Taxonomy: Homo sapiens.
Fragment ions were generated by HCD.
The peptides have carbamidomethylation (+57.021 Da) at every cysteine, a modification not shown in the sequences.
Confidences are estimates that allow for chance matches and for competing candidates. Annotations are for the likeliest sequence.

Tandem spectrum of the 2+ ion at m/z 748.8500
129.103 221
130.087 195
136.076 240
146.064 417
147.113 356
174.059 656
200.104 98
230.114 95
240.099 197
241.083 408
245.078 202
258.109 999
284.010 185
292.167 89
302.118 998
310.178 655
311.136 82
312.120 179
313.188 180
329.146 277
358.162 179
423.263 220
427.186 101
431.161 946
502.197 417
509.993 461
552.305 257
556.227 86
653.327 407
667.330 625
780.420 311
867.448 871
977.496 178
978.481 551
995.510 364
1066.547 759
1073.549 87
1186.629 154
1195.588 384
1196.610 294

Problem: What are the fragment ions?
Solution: y1-H2O+ (129.103), y1-NH3+ (130.087), imm. Y (136.076), a1+ (146.064), y1+ (147.113), b1+ (174.059), AQ internal (200.104), QE-CO internal (230.114), QE-H2O internal (240.099), DE internal (245.078), QE internal (258.109), y2-H2O+ (292.167), b2+ (302.118), y2+ (310.178), QEA-H2O internal (311.136), QEA internal (329.146), IDE internal (358.162), y3+ (423.263), b3+ (431.161), b4+ (502.197), y4+ (552.305), y11-H2O++ (653.327), y5+ (667.330), y6+ (780.420), y7+ (867.448), y8-H2O+ (977.496), y8-NH3+ (978.481), y8+ (995.510), y9+ (1066.547), y10+ (1195.588)

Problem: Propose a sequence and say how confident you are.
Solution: [Acetyl]-MQEAQSIDEIYK
ID confidence: 0.90
Lower-ranked matches: none

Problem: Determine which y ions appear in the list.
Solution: y1, y2, y3, y4, y5, y6, y7, y8, y9 and y10.